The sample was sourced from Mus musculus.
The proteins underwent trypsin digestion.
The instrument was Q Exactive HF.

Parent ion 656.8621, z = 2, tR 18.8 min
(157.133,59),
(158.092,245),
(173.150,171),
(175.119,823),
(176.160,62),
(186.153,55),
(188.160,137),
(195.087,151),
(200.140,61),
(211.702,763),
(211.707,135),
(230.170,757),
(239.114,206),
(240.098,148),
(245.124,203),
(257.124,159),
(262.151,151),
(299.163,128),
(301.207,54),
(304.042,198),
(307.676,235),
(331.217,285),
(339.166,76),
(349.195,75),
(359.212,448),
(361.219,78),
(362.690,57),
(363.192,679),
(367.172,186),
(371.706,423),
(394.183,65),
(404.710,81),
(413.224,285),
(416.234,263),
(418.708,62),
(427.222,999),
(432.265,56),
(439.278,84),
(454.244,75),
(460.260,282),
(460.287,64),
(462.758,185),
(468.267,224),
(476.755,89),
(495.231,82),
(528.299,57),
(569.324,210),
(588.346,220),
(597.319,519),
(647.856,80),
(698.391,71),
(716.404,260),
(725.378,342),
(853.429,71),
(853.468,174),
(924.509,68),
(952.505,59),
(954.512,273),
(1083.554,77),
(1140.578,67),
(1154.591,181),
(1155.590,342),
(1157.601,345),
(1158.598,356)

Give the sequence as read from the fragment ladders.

Precursor m/z = 656.8621, charge = 2+, neutral mass = 1311.710 Da.

Reading from the C-terminal end, the y series starts at water plus a proton (19.018):
y1 175.119: +156.101 = R
y2 262.151: +87.032 = S
y3 361.219: +99.068 = V
y4 460.287: +99.068 = V
y5 588.346: +128.059 = Q
y6 716.404: +128.058 = Q
y7 853.468: +137.064 = H
y8 954.512: +101.044 = T
From the last y ion to the whole peptide (MH+): 358.20 = E with the terminal +229.16

From the N-terminus, the b series, with one proton (1.007) as its origin:
b1 359.212: +358.205 = E with the terminal +229.16
b2 460.260: +101.048 = T
b3 597.319: +137.059 = H
b4 725.378: +128.059 = Q
b5 853.429: +128.051 = Q
b6 952.505: +99.076 = V
From the last b ion to the whole peptide (MH+, less water): 342.20 = a stretch that the mass alone does not identify

The matching peptide is (+229.16)-ETHQQVVSR; 1311.710 Da is its calculated mass.

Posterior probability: 0.99
Assignments: 158.092 = y1-NH3; 175.119 = y1; 230.170 = whole tag; 239.114 = int(TH); 245.124 = y2-NH3; 257.124 = int(QQ); 262.151 = y2; 331.217 = a1; 359.212 = b1; 361.219 = y3; 363.192 = b4++; 367.172 = int(THQ); 394.183 = int(HQQ); 418.708 = b5-NH3++; 427.222 = b5++; 432.265 = a2; 460.260 = b2; 460.287 = y4; 476.755 = b6++; 495.231 = int(THQQ); 569.324 = a3; 588.346 = y5; 597.319 = b3; 647.856 = p-H2O++; 698.391 = y6-H2O; 716.404 = y6; 725.378 = b4; 853.429 = b5; 853.468 = y7; 924.509 = a6; 952.505 = b6; 954.512 = y8